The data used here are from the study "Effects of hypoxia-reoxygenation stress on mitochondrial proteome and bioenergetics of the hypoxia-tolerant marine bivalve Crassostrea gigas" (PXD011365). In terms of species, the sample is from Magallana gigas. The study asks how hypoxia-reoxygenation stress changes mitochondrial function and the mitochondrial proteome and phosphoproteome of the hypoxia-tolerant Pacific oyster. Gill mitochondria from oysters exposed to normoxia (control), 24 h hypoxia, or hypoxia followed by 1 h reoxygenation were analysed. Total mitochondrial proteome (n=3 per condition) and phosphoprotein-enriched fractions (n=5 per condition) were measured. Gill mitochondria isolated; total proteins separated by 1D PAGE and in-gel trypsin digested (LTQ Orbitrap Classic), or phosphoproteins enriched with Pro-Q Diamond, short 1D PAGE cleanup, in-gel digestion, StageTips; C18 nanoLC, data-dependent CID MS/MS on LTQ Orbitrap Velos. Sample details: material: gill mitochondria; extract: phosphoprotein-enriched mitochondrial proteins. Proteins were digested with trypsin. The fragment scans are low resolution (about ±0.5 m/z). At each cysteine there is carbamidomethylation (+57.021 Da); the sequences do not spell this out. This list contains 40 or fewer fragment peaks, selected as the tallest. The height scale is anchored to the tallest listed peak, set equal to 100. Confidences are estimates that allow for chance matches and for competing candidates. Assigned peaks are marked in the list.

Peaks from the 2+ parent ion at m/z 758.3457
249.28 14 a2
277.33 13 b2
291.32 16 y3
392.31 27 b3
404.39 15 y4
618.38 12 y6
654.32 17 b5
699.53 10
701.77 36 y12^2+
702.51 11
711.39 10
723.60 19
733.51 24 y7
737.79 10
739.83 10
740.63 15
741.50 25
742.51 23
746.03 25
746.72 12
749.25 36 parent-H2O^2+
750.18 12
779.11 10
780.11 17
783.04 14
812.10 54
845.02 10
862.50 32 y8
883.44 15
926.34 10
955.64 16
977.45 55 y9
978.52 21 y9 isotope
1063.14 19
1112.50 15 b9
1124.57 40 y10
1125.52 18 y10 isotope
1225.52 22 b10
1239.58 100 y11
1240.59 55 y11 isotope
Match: IYDFDEDDVISGK (firm)
PTMs: none; Chemical formula: C67H98N14O26; Precursor mass error: -0.5 ppm; Share of listed intensity explained: 62%; Bond coverage: 9 of 12; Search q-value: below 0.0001; Protein: EF-hand domain-containing protein (A0A8W8JLV7); Residues: 110-122; Residues whose order the peaks leave open: D8-V9, S11-K13